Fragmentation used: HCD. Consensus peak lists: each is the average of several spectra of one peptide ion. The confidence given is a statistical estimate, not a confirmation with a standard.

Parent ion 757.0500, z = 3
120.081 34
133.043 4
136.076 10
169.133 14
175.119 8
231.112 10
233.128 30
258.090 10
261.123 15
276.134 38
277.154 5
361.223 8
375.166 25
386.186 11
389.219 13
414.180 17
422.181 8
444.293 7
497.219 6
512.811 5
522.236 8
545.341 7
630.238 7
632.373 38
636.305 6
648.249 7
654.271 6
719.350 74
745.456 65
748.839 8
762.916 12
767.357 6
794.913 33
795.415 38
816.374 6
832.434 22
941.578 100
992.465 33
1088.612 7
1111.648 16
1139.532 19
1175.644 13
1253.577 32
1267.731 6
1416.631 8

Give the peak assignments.
120.081 immonium F | 133.043 immonium C(cam) | 136.076 immonium Y | 175.119 y1 | 258.090 internal-PC(+57.02) | 276.134 b3 | 277.154 internal-LY | 361.223 a4 | 389.219 b4 | 414.180 internal-PC(+57.02)GV | 444.293 y4 | 545.341 y5 | 632.373 y6 | 648.249 internal-PC(+57.02)GVSM(+15.99) | 745.456 y7 | 762.916 y15-CH4SO^2 | 794.913 y15^2 | 795.415 y15^2 isotope | 941.578 y9 | 1088.612 y10 | 1111.648 y11-CH4SO | 1175.644 y11 | 1267.731 y13-CH4SO

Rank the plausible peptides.
GAFLYEPC(+57.02)GVSM(+15.99)PVLSTGVLR (confident)

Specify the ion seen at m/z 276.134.
m/z 276.134 corresponds to b3, i.e. the first 3 residues (GAF), charge 1+.

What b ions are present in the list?
b3 and b4.

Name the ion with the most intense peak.
The annotation at m/z 941.578 is y9, which stands for the last 9 residues (PVLSTGVLR), charge 1+.